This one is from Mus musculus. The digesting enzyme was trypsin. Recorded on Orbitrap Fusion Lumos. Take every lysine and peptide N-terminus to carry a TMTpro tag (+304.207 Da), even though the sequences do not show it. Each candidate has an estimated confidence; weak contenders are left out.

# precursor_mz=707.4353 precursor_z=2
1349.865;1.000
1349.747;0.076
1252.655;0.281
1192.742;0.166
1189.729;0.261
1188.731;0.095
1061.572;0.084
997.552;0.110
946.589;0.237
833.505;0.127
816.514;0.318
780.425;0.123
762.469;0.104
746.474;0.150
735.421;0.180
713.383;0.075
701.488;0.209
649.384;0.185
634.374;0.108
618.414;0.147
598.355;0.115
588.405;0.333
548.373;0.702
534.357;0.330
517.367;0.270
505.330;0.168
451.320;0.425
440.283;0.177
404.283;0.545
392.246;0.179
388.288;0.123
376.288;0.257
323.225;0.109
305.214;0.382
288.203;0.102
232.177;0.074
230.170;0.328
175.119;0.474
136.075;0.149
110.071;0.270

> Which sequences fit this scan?
VLAIDM(ox)K (99%)

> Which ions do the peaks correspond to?
404.283 b1+
451.320 y1+
305.214 intact tag
588.405 b3+
534.357 y2-CH4SO+
816.514 b5+
517.367 b2+
376.288 a1+
946.589 y6-CH4SO+
701.488 b4+
649.384 y3-CH4SO+
833.505 y5-CH4SO+
598.355 y2+
762.469 y4-CH4SO+
713.383 y3+

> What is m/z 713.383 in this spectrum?
Assignment for m/z 713.383: y3+, i.e. the last 3 residues (DMK), charge 1+.

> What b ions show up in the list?
b1, b2, b3, b4 and b5.